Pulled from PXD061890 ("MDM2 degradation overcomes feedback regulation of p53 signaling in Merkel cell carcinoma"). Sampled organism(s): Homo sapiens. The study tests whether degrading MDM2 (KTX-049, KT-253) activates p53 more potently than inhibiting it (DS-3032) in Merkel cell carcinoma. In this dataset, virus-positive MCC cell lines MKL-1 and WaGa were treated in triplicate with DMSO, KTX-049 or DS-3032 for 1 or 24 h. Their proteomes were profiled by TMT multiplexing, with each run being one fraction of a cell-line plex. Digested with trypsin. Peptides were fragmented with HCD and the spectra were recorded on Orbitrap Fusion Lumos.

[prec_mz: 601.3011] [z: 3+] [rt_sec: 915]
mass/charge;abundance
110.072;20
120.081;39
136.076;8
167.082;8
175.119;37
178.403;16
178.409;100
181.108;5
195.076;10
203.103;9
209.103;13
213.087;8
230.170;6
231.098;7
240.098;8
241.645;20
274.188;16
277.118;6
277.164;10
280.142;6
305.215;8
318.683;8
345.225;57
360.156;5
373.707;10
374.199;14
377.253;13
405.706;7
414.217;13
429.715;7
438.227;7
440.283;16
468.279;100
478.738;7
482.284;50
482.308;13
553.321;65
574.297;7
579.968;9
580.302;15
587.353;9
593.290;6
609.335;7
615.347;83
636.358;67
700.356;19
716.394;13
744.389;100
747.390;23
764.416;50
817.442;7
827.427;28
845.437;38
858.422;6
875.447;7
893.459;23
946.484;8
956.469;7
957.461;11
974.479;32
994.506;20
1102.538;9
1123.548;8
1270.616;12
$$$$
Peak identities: 110.072 imm. H, 120.081 imm. F, 136.076 imm. Y, 175.119 y1, 181.108 internal AH-CO, 203.103 internal ET-CO, 209.103 internal AH, 213.087 internal ET-H2O, 231.098 internal ET, 241.645 y4(2+), 274.188 y2, 277.118 internal FE, 277.164 y5(2+), 280.142 internal AHA, 305.215 intact tag, 345.225 y3, 440.283 a1, 468.279 b1, 482.284 y4, 553.321 y5, 579.968 parent-CH4SO(3+), 580.302 parent-CH4SO(3+) M+1, 587.353 a2, 615.347 b2, 636.358 y6-CH4SO, 700.356 y6, 716.394 a3, 744.389 b3, 764.416 y7-CH4SO, 817.442 a4, 827.427 b4-H2O, 845.437 b4, 893.459 y8-CH4SO, 946.484 a5, 956.469 b5-H2O, 957.461 y8, 974.479 b5, 994.506 y9-CH4SO, 1102.538 b6, 1123.548 y10-CH4SO, 1270.616 y11-CH4SO
Call: (+304.21)-YFETEQM(+15.99)AHAVR
Reliability: confident
Theoretical neutral mass: 1800.8790 Da
Error: +1.4 ppm
Order not fixed by the main ion series: none